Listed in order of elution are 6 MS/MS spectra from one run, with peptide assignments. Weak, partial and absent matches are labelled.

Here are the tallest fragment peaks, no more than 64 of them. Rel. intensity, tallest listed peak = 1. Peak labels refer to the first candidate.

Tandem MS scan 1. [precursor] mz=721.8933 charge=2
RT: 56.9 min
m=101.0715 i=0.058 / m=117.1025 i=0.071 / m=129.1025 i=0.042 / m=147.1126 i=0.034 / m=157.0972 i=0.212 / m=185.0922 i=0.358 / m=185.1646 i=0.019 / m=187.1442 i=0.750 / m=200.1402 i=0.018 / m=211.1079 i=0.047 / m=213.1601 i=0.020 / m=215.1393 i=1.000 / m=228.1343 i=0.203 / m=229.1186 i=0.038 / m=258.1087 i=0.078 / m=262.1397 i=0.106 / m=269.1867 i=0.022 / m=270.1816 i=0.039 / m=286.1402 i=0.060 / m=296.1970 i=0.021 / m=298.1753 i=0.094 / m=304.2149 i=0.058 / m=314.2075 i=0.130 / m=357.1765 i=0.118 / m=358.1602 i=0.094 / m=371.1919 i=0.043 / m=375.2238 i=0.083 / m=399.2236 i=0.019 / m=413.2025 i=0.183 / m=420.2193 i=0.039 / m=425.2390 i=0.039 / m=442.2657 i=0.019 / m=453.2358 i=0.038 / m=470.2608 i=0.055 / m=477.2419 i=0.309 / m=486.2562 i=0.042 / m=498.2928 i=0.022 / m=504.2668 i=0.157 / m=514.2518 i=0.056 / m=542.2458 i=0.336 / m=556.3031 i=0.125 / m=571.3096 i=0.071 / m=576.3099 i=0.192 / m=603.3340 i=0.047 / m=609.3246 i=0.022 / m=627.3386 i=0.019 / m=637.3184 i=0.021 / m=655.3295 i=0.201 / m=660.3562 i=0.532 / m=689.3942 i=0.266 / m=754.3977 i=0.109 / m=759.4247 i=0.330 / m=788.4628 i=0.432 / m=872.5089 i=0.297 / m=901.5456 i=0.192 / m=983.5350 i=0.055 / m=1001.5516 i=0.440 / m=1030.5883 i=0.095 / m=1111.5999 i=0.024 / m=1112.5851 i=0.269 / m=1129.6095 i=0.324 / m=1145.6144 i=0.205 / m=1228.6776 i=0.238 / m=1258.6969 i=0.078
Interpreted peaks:
* 420.2193 = y4
* 477.2419 = y5
* 576.3099 = y6
* 689.3942 = y7
* 788.4628 = y8
* 901.5456 = y9
* 1030.5883 = y10
* 1145.6144 = y11
* 1258.6969 = y12
* 185.0922 = b2
* 298.1753 = b3
* 413.2025 = b4
* 542.2458 = b5
* 655.3295 = b6
* 754.3977 = b7
* 637.3184 = b6-H2O
* 157.0972 = a2
* 270.1816 = a3
* 514.2518 = a5
* 627.3386 = a6
* 358.1602 = LDE internal
Peptide call: (+26)-SALDEIVLVGGSTR
How sure: 0.85
Intensity explained: 36%; Organism: Synechocystis sp.; Precursor neutral mass: 1441.772 Da; Stretches of unproven order: S1-A2, G11-R14

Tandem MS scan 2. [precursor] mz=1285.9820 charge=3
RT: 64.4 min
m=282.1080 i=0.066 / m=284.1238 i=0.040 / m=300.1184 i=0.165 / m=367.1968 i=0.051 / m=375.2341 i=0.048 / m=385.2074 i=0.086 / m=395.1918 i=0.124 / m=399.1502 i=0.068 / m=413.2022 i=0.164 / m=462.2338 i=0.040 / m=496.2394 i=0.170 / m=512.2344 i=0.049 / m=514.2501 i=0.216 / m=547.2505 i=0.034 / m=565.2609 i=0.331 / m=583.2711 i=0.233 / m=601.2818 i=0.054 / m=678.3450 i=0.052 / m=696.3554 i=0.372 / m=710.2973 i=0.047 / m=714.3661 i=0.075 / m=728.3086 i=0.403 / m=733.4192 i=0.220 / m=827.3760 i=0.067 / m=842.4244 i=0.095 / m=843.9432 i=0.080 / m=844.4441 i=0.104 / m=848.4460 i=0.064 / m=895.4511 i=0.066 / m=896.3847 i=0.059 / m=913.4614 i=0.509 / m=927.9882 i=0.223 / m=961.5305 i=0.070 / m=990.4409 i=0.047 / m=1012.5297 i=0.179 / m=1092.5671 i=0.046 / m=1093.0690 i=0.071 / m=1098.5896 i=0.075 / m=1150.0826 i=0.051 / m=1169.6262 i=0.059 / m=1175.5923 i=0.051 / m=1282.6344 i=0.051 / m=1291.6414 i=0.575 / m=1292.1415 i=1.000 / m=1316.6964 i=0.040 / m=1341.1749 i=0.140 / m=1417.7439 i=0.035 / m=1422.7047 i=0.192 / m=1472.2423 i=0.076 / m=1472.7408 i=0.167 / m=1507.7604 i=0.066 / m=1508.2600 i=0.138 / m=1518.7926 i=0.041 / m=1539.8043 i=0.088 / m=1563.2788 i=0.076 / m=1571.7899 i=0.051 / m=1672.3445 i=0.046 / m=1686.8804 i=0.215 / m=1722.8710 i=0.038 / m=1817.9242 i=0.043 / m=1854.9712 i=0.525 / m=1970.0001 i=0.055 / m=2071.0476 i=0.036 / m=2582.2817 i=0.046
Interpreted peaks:
* 375.2341 = y3
* 733.4192 = y7
* 848.4460 = y8
* 961.5305 = y9
* 1098.5896 = y10
* 1169.6262 = y11
* 1316.6964 = y12
* 1417.7439 = y13
* 1518.7926 = y14
* 1686.8804 = y16
* 843.9432 = y16++
* 1854.9712 = y18
* 927.9882 = y18++
* 1970.0001 = y19
* 2071.0476 = y20
* 1092.5671 = y21++
* 1150.0826 = y22++
* 2582.2817 = y25
* 1291.6414 = y25++
* 1341.1749 = y26++
* 1422.7047 = y27++
* 1472.2423 = y28++
* 1507.7604 = y29++
* 1571.7899 = y30++
* 300.1184 = b3
* 413.2022 = b4
* 514.2501 = b5
* 601.2818 = b6
* 714.3661 = b7
* 842.4244 = b8
* 913.4614 = b9
* 1012.5297 = b10
* 1175.5923 = b11
* 1282.6344 = y25-H2O++
* 1563.2788 = y30-NH3++
* 282.1080 = b3-H2O
* 395.1918 = b4-H2O
* 496.2394 = b5-H2O
* 583.2711 = b6-H2O
* 696.3554 = b7-H2O
* 895.4511 = b9-H2O
* 385.2074 = a4
* 284.1238 = PAD internal
* 399.1502 = PADD internal
* 462.2338 = QAVY internal
* 512.2344 = PADDL internal
* 844.4441 = y16++ 13C
* 1093.0690 = y21++ 13C
* 1292.1415 = y25++ 13C
* 1472.7408 = y28++ 13C
* 1508.2600 = y29++ 13C
Peptide call: (+26)-EGSITSIQAVYVPADDLTDPAPATTFAHLDGTTVLSR
How sure: 0.90
Intensity explained: 85%; Organism: Synechocystis sp.; Precursor neutral mass: 3854.924 Da; Stretches of unproven order: E1-S3, P13-D15, P20-A21, P22-A23, G31-V34, L35-R37

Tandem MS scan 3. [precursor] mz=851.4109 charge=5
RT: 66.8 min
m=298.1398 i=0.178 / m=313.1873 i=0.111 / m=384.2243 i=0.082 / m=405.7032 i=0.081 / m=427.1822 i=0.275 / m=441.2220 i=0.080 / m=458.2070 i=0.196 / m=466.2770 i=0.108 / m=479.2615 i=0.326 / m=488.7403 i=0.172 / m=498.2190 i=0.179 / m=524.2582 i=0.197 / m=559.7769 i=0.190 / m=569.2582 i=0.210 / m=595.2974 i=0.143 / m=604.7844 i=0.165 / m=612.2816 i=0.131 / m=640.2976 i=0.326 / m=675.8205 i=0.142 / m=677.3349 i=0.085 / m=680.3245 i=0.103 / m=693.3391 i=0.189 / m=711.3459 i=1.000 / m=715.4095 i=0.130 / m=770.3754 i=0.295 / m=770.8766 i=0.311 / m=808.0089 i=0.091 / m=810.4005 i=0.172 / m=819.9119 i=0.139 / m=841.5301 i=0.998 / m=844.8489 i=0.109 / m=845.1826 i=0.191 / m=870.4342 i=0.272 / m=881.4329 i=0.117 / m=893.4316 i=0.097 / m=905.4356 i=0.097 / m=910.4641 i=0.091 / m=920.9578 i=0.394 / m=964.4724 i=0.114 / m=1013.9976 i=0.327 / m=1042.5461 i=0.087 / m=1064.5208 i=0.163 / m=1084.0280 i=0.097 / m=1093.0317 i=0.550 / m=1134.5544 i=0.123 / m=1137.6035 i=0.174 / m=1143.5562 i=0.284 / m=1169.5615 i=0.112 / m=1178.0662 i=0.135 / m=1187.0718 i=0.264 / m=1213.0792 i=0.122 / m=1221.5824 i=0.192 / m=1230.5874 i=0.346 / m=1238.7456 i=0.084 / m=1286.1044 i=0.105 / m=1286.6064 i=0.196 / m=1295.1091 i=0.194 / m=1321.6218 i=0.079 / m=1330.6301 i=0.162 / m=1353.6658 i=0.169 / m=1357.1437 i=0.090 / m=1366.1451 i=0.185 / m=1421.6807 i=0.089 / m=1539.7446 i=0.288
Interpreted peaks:
* 466.2770 = y3
* 910.4641 = y7
* 1353.6658 = y11
* 677.3349 = y11++
* 1539.7446 = y12
* 770.3754 = y12++
* 819.9119 = y13++
* 870.4342 = y14++
* 920.9578 = y15++
* 1013.9976 = y16++
* 1064.5208 = y17++
* 1093.0317 = y18++
* 1143.5562 = y19++
* 1187.0718 = y20++
* 1230.5874 = y21++
* 1295.1091 = y22++
* 1330.6301 = y23++
* 1366.1451 = y24++
* 458.2070 = b4
* 612.2816 = b6
* 711.3459 = b7
* 1421.6807 = b15
* 893.4316 = y7-NH3
* 1084.0280 = y18-H2O++
* 1134.5544 = y19-H2O++
* 1178.0662 = y20-H2O++
* 1221.5824 = y21-H2O++
* 1286.1044 = y22-H2O++
* 1286.6064 = y22-NH3++
* 1321.6218 = y23-H2O++
* 1357.1437 = y24-H2O++
* 693.3391 = b7-H2O
* 298.1398 = PAE internal
* 313.1873 = AAAV internal
* 427.1822 = PAEE internal
* 479.2615 = PQPGV internal
* 498.2190 = PAEEA internal
* 569.2582 = PAEEAA internal
* 770.8766 = y12++ 13C
Peptide call: MTPQPGVPAEEAAAAVAAESSTGTWTTVWTDNLTDLDRYK as its M+2 isotope
How sure: 0.99
Intensity explained: 67%; Organism: Synechocystis sp.; Precursor neutral mass: 4252.018 Da (M+2 peak); Stretches of unproven order: M1-Q4, P5-G6, P8-A15, T30-L33, T34-D37, R38-K40

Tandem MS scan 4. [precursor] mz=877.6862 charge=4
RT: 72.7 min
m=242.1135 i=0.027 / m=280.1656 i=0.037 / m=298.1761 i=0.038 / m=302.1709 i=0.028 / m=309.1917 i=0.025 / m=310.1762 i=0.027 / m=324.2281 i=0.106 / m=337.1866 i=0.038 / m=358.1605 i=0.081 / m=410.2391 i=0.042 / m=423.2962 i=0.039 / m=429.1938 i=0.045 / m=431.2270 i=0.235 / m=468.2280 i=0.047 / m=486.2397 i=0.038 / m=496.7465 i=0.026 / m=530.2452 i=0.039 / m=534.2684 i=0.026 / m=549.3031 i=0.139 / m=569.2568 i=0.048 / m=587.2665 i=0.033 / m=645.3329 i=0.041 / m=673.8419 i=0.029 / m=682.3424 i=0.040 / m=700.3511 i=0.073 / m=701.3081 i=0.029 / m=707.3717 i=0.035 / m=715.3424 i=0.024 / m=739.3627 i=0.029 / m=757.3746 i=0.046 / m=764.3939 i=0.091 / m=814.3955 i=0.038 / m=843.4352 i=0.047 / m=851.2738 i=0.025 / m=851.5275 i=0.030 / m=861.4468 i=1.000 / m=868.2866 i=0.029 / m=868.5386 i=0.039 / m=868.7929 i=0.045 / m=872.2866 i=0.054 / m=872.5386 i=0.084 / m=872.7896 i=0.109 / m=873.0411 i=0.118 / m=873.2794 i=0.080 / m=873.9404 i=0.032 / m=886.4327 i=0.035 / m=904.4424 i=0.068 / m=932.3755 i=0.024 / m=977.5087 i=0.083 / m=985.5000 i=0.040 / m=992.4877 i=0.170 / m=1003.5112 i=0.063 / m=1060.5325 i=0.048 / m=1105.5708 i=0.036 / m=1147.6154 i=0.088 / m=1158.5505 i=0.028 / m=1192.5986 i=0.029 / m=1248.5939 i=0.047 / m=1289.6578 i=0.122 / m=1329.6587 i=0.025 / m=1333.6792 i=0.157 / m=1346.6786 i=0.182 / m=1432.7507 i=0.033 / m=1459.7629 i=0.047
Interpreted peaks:
* 310.1762 = y2
* 549.3031 = y5
* 707.3717 = y7
* 764.3939 = y8
* 861.4468 = y9
* 431.2270 = y9++
* 992.4877 = y10
* 496.7465 = y10++
* 1105.5708 = y11
* 1192.5986 = y12
* 1289.6578 = y13
* 645.3329 = y13++
* 1346.6786 = y14
* 673.8419 = y14++
* 1459.7629 = y15
* 358.1605 = b3
* 429.1938 = b4
* 530.2452 = b5
* 587.2665 = b6
* 700.3511 = b7
* 757.3746 = b8
* 904.4424 = b9
* 1003.5112 = b10
* 1060.5325 = b11
* 1248.5939 = b13
* 843.4352 = y9-H2O
* 569.2568 = b6-H2O
* 682.3424 = b7-H2O
* 739.3627 = b8-H2O
* 886.4327 = b9-H2O
* 985.5000 = b10-H2O
* 1329.6587 = b14-H2O
* 242.1135 = GPS internal
* 280.1656 = PSL-H2O internal
* 298.1761 = PSL internal
Peptide call: DLEATGLGFVGMGVSGGEEGALLGPSLMPGGTPAAYK as its M+1 isotope
How sure: 0.99
Intensity explained: 67%; Organism: Synechocystis sp.; Precursor neutral mass: 3506.716 Da (M+1 peak); Stretches of unproven order: D1-E3, M12-G13, V14-L22, G31-T32, P33-A35, Y36-K37

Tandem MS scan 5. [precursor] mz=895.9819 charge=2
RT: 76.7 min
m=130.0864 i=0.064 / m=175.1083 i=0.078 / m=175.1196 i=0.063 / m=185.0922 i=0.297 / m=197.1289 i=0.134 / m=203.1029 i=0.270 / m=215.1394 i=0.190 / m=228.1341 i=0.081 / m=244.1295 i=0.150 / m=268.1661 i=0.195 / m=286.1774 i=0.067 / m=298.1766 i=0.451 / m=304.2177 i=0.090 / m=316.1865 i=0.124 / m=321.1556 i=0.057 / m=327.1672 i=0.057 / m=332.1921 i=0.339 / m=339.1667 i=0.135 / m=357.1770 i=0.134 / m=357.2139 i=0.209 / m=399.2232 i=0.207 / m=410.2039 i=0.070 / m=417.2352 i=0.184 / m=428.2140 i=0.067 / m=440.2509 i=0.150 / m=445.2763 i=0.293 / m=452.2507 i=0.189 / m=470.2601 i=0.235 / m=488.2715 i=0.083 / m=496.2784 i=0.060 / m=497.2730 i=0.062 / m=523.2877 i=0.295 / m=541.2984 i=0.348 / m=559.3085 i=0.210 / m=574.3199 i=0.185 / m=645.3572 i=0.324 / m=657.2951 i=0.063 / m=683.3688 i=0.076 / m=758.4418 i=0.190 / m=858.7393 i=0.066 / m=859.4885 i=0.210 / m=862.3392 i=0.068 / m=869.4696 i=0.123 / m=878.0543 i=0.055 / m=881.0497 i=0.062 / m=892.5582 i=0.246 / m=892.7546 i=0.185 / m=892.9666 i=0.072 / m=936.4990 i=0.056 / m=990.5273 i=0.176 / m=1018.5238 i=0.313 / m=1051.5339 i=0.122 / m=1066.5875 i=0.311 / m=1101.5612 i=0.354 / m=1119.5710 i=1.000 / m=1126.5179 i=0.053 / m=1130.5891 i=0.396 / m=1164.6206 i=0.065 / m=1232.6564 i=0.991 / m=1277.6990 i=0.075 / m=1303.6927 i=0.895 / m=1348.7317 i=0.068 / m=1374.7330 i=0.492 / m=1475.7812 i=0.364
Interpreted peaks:
* 332.1921 = y4
* 445.2763 = y5
* 574.3199 = y6
* 645.3572 = y7
* 758.4418 = y8
* 859.4885 = y9
* 990.5273 = y10
* 1119.5710 = y11
* 1232.6564 = y12
* 1303.6927 = y13
* 1374.7330 = y14
* 1475.7812 = y15
* 203.1029 = b2
* 316.1865 = b3
* 417.2352 = b4
* 488.2715 = b5
* 559.3085 = b6
* 130.0864 = y1-NH3
* 1101.5612 = y11-H2O
* 185.0922 = b2-H2O
* 298.1766 = b3-H2O
* 399.2232 = b4-H2O
* 470.2601 = b5-H2O
* 541.2984 = b6-H2O
* 175.1083 = a2
* 197.1289 = TL-H2O internal
* 215.1394 = TL internal
* 228.1341 = LGG internal
* 244.1295 = TAA internal
* 268.1661 = LTA-H2O internal
* 286.1774 = LTA internal
* 357.1770 = ELGG internal
* 357.2139 = LTAA internal
Peptide call: TTLTAAIT(fo)MTLAELGGAK
How sure: 0.85
Intensity explained: 72%; Organism: Synechocystis sp.; Precursor neutral mass: 1789.949 Da; Stretches of unproven order: G15-K18

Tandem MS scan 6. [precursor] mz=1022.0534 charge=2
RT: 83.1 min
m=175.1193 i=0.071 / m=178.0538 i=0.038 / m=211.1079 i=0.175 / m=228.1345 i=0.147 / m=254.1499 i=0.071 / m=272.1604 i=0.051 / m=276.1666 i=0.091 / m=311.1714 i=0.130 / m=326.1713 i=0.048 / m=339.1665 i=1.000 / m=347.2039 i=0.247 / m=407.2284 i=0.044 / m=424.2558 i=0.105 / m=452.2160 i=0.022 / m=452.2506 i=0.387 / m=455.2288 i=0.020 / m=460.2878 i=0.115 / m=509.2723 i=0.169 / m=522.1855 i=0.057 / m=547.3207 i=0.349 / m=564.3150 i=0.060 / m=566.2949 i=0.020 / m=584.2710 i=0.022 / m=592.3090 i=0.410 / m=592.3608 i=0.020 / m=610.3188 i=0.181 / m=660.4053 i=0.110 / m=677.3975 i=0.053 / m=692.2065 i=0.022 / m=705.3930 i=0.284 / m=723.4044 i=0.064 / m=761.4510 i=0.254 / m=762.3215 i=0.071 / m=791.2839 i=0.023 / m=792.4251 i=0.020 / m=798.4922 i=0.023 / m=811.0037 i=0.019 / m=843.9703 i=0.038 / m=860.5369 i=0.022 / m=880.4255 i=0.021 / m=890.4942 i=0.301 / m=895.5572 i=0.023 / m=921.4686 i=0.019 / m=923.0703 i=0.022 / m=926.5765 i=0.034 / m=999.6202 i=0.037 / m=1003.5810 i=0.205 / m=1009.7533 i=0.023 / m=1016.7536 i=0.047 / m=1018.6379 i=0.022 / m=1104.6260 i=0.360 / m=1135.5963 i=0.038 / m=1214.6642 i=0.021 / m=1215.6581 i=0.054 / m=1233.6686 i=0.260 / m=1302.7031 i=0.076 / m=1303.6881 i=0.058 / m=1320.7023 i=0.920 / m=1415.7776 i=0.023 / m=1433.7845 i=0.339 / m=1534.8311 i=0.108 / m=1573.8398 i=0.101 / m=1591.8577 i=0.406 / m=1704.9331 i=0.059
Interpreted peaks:
* 175.1193 = y1
* 276.1666 = y2
* 347.2039 = y3
* 460.2878 = y4
* 547.3207 = y5
* 660.4053 = y6
* 761.4510 = y7
* 890.4942 = y8
* 1003.5810 = y9
* 1104.6260 = y10
* 1233.6686 = y11
* 1320.7023 = y12
* 1433.7845 = y13
* 1534.8311 = y14
* 1591.8577 = y15
* 1704.9331 = y16
* 228.1345 = b2
* 339.1665 = b3
* 452.2506 = b4
* 509.2723 = b5
* 610.3188 = b6
* 723.4044 = b7
* 1215.6581 = y11-H2O
* 1415.7776 = y13-H2O
* 1573.8398 = y15-H2O
* 843.9703 = y16-H2O++
* 211.1079 = b2-NH3
* 592.3090 = b6-H2O
* 705.3930 = b7-H2O
* 792.4251 = b8-H2O
* 921.4686 = b9-H2O
* 1135.5963 = b11-H2O
* 311.1714 = a3
* 424.2558 = a4
* 254.1499 = IGT-H2O internal
* 272.1604 = IGT internal
Peptide call: LNQ(-nh3)IGTLSETLETISLATR
How sure: 0.40
Other contenders: LN(-nh3)QIGTLSETLETISLATR (prob. 0.35)
Precursor neutral mass: 2042.092 Da

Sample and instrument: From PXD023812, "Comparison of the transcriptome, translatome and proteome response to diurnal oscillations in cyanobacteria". The origin of the sample is Synechocystis sp. PCC 6803 substr. GT-I. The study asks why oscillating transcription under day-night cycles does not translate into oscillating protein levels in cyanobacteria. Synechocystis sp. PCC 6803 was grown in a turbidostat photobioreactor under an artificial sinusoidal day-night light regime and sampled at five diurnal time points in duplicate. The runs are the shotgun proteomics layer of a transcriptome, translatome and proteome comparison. Conditions of this sample: strain: PCC 6803 substrain GT-I; material: cells; medium: BG-11; setting: turbidostat photobioreactor, artificial day-night light regime, 7% CO2. Proteolytic enzyme: trypsin. Fragment spectra were generated by HCD and measured on Q Exactive HF.